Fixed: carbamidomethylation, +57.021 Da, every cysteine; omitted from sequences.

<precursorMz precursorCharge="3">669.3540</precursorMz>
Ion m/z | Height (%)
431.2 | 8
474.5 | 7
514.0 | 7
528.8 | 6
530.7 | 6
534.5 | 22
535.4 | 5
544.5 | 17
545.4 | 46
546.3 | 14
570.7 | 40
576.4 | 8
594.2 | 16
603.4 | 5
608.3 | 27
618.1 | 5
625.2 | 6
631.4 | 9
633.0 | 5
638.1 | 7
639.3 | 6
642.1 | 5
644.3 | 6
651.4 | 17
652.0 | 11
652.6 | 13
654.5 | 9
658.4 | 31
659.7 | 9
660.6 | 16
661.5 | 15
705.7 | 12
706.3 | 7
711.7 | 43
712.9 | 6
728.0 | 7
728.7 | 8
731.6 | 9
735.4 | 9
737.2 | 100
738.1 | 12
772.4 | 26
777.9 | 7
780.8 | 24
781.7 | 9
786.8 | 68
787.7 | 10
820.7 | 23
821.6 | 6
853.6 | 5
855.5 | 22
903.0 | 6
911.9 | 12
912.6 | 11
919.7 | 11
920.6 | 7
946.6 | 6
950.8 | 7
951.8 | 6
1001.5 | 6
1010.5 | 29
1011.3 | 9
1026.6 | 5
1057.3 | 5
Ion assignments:
576.4 y5
919.7 y8 +VED
528.8 y9++ +H
638.1 y11++ +FA
737.2 y13++ +PT
786.8 y14++ +V
570.7 y15+++ +H
911.9 y16++ +L
608.3 y16+++
534.5 b5
631.4 b6 +P
544.5 b10++
594.2 b11++ +V
658.4 b12++ +E
535.4 b5 isotope
920.6 y8 isotope
Proposed sequence: ALLHVPTFAHVEDNTSVR [99%]
Mods: none; Precursor mass error: +1.0 ppm; Share of listed intensity explained: 41%; Cleavages seen: 11 of 17; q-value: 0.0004

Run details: The biological source of the sample is Selaginella moellendorffii. The sample: run type: fraction series; material: green tissue; extract: native protein extract, size exclusion chromatography; fraction: SEC fraction 33. Enzyme used for proteolysis: trypsin. Instrument for these spectra: Orbitrap Fusion Lumos. Fragment m/z values are accurate only to about 0.5.